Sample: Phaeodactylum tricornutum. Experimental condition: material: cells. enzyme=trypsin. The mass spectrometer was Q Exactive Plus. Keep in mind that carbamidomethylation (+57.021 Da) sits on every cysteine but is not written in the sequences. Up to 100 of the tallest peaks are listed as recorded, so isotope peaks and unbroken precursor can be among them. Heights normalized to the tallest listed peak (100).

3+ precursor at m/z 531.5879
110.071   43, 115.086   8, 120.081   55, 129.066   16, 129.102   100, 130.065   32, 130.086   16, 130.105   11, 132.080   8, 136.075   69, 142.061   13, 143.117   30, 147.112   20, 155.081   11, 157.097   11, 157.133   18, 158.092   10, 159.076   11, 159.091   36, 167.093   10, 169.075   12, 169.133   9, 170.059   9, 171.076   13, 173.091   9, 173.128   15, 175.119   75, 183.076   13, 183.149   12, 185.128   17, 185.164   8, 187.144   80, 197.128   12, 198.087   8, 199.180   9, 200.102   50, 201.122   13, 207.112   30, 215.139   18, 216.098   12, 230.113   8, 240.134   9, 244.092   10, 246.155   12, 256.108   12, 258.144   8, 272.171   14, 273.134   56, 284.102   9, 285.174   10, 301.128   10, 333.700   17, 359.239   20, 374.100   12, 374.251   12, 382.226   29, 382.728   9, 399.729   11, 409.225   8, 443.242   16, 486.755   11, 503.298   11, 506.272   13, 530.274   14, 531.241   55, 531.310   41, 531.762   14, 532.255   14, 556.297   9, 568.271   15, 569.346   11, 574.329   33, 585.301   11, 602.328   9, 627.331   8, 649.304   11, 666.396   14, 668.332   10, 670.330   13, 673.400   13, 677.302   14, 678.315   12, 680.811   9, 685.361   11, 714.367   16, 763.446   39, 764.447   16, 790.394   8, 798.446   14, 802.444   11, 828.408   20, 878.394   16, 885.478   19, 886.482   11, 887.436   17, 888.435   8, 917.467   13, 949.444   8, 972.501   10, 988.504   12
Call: TLQDM[Oxidation]ADEVAEAKR
Probability: 90%
Chemical formula: C64H109N19O26S
Calculated monoisotopic mass: 1591.7512 Da
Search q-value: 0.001
Source protein: CHORD domain-containing protein (PTTT1_LOCUS38897, A0A8J9TTU7)
Residues: 105-118
Neutral mass: 1591.742 Da
Order not fixed by the main ion series: T1-L2, Q3-D4, A12-K13
Annotated peaks:
187.144	a(2)
175.119	y(1)
574.329	y(5)
215.139	b(2)
568.271	y(10)++
673.400	y(6)
917.467	y(8)
197.128	b(2)-H2O
374.251	y(3)
988.504	y(9)
503.298	y(4)
802.444	y(7)
158.092	y(1)-NH3
680.811	y(12)-H2O++